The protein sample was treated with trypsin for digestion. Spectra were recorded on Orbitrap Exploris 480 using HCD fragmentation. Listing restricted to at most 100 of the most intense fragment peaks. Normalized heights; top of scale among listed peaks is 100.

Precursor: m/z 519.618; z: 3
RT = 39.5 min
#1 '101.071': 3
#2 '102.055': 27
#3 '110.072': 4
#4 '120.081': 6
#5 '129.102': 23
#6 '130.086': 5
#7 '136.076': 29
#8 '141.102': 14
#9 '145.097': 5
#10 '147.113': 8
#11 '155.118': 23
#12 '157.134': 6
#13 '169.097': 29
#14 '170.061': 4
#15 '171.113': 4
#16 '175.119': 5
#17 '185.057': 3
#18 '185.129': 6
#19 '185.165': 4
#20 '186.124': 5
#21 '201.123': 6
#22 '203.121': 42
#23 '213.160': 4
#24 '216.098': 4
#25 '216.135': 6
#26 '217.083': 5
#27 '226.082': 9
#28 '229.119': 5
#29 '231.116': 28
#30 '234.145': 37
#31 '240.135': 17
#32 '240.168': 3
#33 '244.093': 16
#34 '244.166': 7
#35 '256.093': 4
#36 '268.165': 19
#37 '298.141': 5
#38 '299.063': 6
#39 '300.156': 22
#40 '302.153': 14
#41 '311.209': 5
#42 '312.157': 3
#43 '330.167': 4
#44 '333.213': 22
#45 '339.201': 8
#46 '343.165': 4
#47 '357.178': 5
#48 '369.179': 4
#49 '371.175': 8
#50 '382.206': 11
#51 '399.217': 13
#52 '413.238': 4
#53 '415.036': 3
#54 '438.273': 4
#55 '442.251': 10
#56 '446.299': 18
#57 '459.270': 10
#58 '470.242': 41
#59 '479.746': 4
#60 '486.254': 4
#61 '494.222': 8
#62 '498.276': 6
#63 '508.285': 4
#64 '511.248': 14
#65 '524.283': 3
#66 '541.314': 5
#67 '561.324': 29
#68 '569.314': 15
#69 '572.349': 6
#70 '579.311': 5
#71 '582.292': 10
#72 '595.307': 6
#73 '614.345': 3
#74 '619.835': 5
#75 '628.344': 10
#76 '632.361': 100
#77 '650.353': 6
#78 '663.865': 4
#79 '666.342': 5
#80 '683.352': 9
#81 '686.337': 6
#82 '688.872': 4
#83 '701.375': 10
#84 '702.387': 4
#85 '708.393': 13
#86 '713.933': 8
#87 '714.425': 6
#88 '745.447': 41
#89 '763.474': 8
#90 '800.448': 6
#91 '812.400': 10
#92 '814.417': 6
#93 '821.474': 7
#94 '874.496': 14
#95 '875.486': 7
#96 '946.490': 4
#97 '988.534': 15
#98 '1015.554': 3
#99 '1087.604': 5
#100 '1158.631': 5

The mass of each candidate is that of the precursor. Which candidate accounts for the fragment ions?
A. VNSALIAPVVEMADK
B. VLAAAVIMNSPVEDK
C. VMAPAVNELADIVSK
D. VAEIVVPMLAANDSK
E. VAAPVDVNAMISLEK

Answer: C, VMAPAVNELADIVSK.

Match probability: 0.99
Peak assignments:
Imm-E: 102.055
y1-18: 129.102
y1-17: 130.086
int. AP-28: 141.102
y1: 147.113
int. LA-28: 157.134
int. AP: 169.097
int. AV: 171.113
int. LA: 185.129
int. IV-28: 185.165
int. DI-28: 201.123
a2: 203.121
int. IV: 213.160
int. NE-28: 216.098
y2-18: 216.135
int. NE-18: 226.082
int. DI: 229.119
b2: 231.116
y2: 234.145
int. APA: 240.135
int. NE: 244.093
int. PAV: 268.165
int. LAD: 300.156
b3: 302.153
y3: 333.213
int. APAV: 339.201
int. NEL: 357.178
int. MAPA: 371.175
int. PAVN: 382.206
int. LADI: 413.238
a5: 442.251
y4: 446.299
b5: 470.242
y9-17^2: 486.254
int. PAVNE: 511.248
a6: 541.314
y5: 561.324
b6: 569.314
y6-18: 614.345
y12-17^2: 619.835
y12^2: 628.344
y6: 632.361
y13^2: 663.865
b7: 683.352
y7: 745.447
b8: 812.400
y8: 874.496
y9: 988.534
y10: 1087.604
y11: 1158.631